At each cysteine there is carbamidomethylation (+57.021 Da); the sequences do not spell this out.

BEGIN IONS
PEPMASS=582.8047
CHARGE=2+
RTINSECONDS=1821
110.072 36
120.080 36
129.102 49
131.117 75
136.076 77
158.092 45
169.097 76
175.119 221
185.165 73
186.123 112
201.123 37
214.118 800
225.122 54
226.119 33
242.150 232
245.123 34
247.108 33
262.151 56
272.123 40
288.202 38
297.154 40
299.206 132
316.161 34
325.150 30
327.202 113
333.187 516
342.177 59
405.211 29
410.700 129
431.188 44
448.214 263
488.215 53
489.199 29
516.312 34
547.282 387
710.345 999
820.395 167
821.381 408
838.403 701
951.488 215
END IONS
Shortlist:
1) GGVIQYVDASR	0.99
Modifications: none | Elemental formula: C50H81N15O17 | Intensity explained: 87% | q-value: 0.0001 | Stretches of unproven order: G1-V3
Annotated peaks:
| m/z | ion |
|---|---|
| 136.08 | immonium Y |
| 158.09 | y1-17 |
| 175.12 | y1 |
| 186.12 | a3 |
| 214.12 | b3 |
| 242.15 | internal IQ |
| 245.12 | y2-17 |
| 262.15 | y2 |
| 299.21 | a4 |
| 316.16 | y3-17 |
| 327.20 | b4 |
| 333.19 | y3 |
| 405.21 | internal IQY |
| 410.70 | y7-18^2 |
| 431.19 | y4-17 |
| 448.21 | y4 |
| 547.28 | y5 |
| 710.35 | y6 |
| 820.40 | y7-18 |
| 821.38 | y7-17 |
| 838.40 | y7 |
| 951.49 | y8 |

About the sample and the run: The protein sample was treated with trypsin for digestion. Data were collected with HCD fragmentation on Q Exactive.